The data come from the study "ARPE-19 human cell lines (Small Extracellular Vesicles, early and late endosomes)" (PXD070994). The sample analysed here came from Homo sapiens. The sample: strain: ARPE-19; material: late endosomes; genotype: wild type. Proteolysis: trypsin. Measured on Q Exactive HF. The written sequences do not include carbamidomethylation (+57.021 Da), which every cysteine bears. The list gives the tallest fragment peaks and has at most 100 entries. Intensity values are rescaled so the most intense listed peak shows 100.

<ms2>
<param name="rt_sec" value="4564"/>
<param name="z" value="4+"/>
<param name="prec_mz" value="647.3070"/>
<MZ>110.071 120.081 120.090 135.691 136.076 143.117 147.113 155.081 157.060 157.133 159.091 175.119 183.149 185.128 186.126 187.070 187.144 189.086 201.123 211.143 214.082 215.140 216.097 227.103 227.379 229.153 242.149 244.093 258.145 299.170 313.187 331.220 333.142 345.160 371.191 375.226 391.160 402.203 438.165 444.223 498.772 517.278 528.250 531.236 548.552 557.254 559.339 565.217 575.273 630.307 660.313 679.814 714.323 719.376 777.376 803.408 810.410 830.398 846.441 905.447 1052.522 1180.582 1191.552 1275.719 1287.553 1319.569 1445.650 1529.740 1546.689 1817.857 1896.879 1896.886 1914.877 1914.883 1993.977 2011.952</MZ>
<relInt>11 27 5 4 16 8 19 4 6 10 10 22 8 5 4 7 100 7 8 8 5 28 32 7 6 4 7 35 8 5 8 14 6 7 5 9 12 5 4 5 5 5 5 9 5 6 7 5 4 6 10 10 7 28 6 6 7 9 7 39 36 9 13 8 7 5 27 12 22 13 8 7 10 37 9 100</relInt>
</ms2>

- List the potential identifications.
  TLSSGEPPGTLTSAMTHDEDLDRR (prob. 99%)

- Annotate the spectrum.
  Imm-H 110.071
internal PG 155.081
y1 175.119
internal GE 187.070
a2 187.144
internal TS 189.086
internal LS 201.123
b2 215.140
internal EP 227.103
y2 331.220
b4-H2O 371.191
y6++ 402.203
y8++ 528.250
b6-H2O 557.254
y4 559.339
b6 575.273
y11++ 679.814
y19+++ 714.323
y6 803.408
y14++ 830.398
y10 1287.553
y12 1445.650
y13 1546.689
y16 1817.857
y17-H2O 1896.886
y17 1914.883
y18-H2O 1993.977
y18 2011.952

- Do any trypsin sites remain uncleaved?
  Missed cleavage count: 1; located after R23.

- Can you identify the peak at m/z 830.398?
  The annotation at m/z 830.398 is y14++, which stands for the last 14 residues (LTSAMTHDEDLDRR), charge 2+.

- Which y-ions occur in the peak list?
  y1, y2, y4, y6, y8, y10, y11, y12, y13, y14, y16, y17, y18 and y19.

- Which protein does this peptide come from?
  Coiled-coil domain-containing protein 93 (CCDC93, Q567U6), residues 433 to 456.